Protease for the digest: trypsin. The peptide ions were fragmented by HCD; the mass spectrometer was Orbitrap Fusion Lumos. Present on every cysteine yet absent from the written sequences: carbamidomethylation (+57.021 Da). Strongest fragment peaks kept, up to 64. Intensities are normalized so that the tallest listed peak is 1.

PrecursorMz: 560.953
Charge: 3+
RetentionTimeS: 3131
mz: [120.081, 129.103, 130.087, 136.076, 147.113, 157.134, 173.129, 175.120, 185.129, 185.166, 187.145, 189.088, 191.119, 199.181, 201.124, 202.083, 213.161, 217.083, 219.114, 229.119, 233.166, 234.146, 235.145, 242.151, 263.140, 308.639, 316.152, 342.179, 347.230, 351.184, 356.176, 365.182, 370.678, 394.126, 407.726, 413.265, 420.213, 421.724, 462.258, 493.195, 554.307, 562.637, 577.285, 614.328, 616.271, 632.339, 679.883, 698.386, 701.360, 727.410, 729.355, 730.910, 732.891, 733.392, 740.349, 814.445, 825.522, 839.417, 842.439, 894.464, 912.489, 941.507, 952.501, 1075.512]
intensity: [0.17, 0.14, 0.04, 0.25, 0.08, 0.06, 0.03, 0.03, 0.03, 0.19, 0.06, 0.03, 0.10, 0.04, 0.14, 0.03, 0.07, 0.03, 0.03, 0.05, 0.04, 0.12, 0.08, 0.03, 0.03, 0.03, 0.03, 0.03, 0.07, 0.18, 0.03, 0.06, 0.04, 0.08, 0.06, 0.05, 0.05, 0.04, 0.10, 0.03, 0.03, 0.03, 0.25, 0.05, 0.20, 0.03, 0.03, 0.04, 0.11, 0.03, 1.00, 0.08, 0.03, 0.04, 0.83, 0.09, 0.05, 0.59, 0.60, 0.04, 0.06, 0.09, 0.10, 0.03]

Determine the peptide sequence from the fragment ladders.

At charge 3+, a precursor m/z of 560.953 gives a neutral mass of 1679.837 Da.

Take water plus a proton (19.018) as the start and read the y series from the C-terminus:
y1 147.113: +128.095 = K
y2 234.146: +87.033 = S
y3 347.230: +113.084 = L/I
y4 462.258: +115.028 = D
y5 577.285: +115.027 = D
y6 740.349: +163.064 = Y
y7 839.417: +99.068 = V
y8 952.501: +113.084 = L/I
From the last y ion to the whole peptide (MH+): 728.34 = residues left unassigned

b series read N-terminus first; origin at a proton (1.007):
b2 217.083: +216.076 = possibly D + T, or E + S
b? 616.271: +399.188 = residues left unassigned
b? 729.355: +113.084 = L/I
b? 842.439: +113.084 = L/I
b? 941.507: +99.068 = V

What the steps support is <gap 216.076><gap 399.188>LLVYDDLSK; they leave the rest open. L = Leu or Ile.

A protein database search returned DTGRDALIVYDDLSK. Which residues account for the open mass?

The gap of 216.076 is DT, calculated 216.075.
The gap of 399.188 is GRDA, calculated 399.187.
Peptide mass: 1679.837 Da (calculated).

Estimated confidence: confident, 99%
Explained peaks:
y1: 147.113
y2: 234.146
y3: 347.230
y4: 462.258
y5: 577.285
y6: 740.349
y6(2+): 370.678
y7: 839.417
y7(2+): 420.213
y8: 952.501
y13(2+): 732.891
b2: 217.083
b6: 616.271
b6(2+): 308.639
b7: 729.355
b7(2+): 365.182
b8: 842.439
b8(2+): 421.724
b9: 941.507
y1-H2O: 129.103
y1-NH3: 130.087
b7-H2O(2+): 356.176
a2: 189.088
a7: 701.360
a8: 814.445
AL-CO internal: 157.134
LS-CO internal: 173.129
AL internal: 185.129
IV-CO internal: 185.166
LS internal: 201.124
IV internal: 213.161
DL internal: 229.119
VY-CO internal: 235.145
VY internal: 263.140
DLS internal: 316.152
YDD internal: 394.126
VYDD internal: 493.195
imm(Y): 136.076
y13(2+) M+1: 733.392